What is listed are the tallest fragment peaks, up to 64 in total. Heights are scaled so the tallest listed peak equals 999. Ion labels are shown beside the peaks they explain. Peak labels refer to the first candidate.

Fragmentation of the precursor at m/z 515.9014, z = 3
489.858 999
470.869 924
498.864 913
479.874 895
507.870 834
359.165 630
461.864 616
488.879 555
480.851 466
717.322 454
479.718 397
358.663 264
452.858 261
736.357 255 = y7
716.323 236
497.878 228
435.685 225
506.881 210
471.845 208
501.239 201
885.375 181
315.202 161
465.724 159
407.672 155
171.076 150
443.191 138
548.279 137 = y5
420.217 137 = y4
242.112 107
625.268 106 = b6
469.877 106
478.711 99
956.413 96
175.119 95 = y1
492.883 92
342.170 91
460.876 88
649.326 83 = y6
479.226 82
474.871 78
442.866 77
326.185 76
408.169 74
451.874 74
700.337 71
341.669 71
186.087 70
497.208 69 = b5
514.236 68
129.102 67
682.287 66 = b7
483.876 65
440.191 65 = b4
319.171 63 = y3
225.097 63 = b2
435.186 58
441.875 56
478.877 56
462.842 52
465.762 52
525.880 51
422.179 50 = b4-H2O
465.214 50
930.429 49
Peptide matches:
* HSQSGQGQSTQTGSR [0.90]
Calculated monoisotopic mass: 1544.6928 Da
Bonds covered: 11 of 14

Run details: The sample analysed here came from Mus musculus. Recorded for this sample: strain: C57BL/6J; material: quadriceps muscle; extract: multiplexed kinase inhibitor bead enrichment. Enzyme: trypsin. MS2 spectra: HCD, acquired on Q Exactive HF.